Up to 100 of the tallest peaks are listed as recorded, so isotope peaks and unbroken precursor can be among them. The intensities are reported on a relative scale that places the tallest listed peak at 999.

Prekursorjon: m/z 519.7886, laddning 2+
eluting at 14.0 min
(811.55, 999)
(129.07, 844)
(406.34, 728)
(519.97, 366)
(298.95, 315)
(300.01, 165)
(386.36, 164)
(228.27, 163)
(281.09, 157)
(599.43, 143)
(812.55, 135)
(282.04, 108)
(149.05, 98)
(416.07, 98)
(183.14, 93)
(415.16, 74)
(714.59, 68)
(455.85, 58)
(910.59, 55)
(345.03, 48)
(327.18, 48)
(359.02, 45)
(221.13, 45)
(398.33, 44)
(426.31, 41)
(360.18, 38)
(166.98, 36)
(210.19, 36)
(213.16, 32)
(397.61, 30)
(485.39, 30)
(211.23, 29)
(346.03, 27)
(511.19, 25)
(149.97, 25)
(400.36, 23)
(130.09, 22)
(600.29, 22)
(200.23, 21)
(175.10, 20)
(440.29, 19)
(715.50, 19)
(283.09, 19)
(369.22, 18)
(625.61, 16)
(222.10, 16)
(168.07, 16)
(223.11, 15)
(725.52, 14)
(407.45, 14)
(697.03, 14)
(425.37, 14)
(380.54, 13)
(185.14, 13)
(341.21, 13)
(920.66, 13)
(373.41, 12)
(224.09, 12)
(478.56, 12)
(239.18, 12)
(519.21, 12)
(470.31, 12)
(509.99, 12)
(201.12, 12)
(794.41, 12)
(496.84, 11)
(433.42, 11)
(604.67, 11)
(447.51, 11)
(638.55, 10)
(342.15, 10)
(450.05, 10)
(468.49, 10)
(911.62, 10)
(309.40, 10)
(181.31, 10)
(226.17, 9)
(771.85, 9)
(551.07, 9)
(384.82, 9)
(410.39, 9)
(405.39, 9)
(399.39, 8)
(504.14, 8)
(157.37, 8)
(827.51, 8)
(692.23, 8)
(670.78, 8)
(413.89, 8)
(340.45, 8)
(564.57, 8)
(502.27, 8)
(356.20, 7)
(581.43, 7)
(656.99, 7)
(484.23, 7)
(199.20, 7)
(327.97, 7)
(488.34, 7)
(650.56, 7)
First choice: KVPDNVPNR
Confidence: 0.99
Modified residues: none
Calculated monoisotopic mass: 1037.5618 Da
Precursor error: +0.8 ppm
Share of listed intensity explained: 43%
Cleavages seen: 7 of 8
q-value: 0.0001
From protein: Lysine--tRNA ligase (lysS, A0A2N9AQG4)
Precursor neutral mass: 1037.563 Da
Order not fixed by the main ion series: P7-N8
Fragment ions: 175.10: y1 | 386.36: y3 | 485.39: y4 | 599.43: y5 | 714.59: y6 | 811.55: y7 | 406.34: y7^2 | 910.59: y8 | 455.85: y8^2 | 228.27: b2 | 210.19: b2-18 | 200.23: a2 | 600.29: y5+i | 715.50: y6+i | 812.55: y7+i | 911.62: y8+i

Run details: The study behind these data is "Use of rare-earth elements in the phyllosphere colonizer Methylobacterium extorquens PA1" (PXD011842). Organism: Methylorubrum extorquens PA1. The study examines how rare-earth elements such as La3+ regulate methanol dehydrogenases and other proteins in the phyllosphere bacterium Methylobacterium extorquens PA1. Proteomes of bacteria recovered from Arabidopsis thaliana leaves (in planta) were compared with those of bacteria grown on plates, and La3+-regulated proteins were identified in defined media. The sample: strain: PA1; material: bacterial cells. The digesting enzyme was trypsin. The instrument in this experiment was Orbitrap Fusion; ions were fragmented by HCD. The fragment scans are low resolution (about ±0.5 m/z).